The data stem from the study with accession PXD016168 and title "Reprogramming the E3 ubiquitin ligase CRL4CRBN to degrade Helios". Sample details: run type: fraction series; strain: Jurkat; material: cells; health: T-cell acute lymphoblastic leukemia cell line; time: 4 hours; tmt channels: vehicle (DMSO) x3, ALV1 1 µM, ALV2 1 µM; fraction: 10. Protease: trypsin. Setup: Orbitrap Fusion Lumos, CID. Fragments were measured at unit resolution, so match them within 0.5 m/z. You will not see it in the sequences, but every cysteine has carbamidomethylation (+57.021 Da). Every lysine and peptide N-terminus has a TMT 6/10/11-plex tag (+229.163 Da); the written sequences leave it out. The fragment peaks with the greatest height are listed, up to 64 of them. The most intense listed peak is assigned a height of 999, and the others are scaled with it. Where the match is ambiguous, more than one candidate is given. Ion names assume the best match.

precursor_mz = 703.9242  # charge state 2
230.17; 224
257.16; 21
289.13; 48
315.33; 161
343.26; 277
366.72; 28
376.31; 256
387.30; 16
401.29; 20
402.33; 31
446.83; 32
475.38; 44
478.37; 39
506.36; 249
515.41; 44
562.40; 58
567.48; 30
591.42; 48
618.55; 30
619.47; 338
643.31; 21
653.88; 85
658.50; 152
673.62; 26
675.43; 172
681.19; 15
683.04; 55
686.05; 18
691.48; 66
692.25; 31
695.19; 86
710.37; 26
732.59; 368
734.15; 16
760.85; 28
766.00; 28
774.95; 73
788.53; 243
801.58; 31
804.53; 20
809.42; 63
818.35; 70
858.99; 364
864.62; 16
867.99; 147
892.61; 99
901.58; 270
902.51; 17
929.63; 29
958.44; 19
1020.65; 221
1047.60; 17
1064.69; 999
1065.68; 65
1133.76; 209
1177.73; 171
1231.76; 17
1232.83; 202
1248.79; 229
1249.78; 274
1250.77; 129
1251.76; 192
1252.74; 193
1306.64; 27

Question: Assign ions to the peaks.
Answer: [(257.16, "y2-NH3"), (315.33, "a1"), (343.26, "b1"), (387.30, "y3"), (478.37, "a2"), (506.36, "b2"), (515.41, "y4"), (591.42, "a3"), (619.47, "b3"), (658.50, "y5-NH3"), (675.43, "y5"), (695.19, "prec-H2O 2+"), (732.59, "b4"), (788.53, "y6"), (892.61, "b5"), (901.58, "y7"), (902.51, "y7 isotope"), (1020.65, "b6"), (1047.60, "y8-NH3"), (1064.69, "y8"), (1065.68, "y8 isotope"), (1133.76, "b7"), (1232.83, "b8")]

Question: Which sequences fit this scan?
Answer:
#1 IYLICQIVR [99%]

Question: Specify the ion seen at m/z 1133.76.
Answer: m/z 1133.76: b7, the first 7 residues (IYLICQI), charge 1+.